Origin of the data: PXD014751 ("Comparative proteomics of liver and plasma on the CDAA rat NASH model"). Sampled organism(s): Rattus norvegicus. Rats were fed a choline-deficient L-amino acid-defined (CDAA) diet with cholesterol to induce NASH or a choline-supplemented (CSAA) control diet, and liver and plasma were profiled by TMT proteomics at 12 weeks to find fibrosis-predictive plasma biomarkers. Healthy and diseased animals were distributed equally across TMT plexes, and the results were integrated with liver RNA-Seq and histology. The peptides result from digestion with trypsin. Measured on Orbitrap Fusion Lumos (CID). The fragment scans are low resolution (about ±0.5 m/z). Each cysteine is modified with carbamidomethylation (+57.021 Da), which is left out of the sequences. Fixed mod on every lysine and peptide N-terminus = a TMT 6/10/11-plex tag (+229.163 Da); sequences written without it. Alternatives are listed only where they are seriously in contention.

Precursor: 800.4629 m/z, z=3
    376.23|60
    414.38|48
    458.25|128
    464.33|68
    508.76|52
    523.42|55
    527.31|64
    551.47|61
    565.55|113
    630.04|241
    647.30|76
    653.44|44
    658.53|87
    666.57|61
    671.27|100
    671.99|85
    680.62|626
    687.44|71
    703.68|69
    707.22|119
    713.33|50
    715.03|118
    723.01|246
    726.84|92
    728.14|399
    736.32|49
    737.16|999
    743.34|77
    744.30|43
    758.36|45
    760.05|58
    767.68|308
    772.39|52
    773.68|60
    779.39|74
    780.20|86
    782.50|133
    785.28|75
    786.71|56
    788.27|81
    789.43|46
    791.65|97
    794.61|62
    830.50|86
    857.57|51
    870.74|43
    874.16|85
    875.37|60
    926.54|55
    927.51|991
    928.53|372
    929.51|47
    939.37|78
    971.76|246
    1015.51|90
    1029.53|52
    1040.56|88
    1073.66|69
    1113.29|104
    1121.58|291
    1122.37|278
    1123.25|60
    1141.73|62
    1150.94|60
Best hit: LDSNKIETIPSGYFK [near certain, 99%]
PTMs: only the fixed ones
Chemical formula: C102[13C]12H182N21[15N]3O31
Error: -2.0 ppm
Cleavages seen: 10 of 14
From protein: Prolargin (Prelp, Q9EQP5)
Observed mass: 2398.367 Da
Termini: one end was not made by the enzyme
Order not shown by the fragments: L1-D2, S3-I6
Assigned peaks: y1+ = 376.23, y2+ = 523.42, y4+ = 743.34, y5+ = 830.50, y6+ = 927.51, y7+ = 1040.56, y8+ = 1141.73, y13++ = 971.76, b2+ = 458.25, b6++ = 565.55, b7++ = 630.04, b8++ = 680.62, b9++ = 737.16, b12++ = 857.57, b3-H2O+ = 527.31, b9-H2O++ = 728.14, y4+ isotope = 744.30, y6+ isotope = 928.53